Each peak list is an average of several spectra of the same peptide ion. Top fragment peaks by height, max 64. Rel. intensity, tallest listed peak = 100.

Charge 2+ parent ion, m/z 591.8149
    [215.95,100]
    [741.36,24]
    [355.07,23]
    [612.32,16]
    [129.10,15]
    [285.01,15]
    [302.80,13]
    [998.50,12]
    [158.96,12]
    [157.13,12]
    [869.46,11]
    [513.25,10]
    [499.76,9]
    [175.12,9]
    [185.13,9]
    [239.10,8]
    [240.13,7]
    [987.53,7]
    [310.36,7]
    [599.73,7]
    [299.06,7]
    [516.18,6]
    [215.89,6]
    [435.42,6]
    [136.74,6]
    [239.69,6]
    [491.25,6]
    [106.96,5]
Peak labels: 175.12 -> y1+, 513.25 -> y4+, 612.32 -> y5+, 741.36 -> y6+, 869.46 -> y7+, 998.50 -> y8+, 499.76 -> y8++, 185.13 -> b2+, 157.13 -> a2+
Best hit: ALEKEVSNHR (99%)
Modified residues: none; Theoretical neutral mass: 1181.6153 Da; Matched intensity: 30%

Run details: The sample was sourced from Escherichia coli. Fragmentation method: HCD.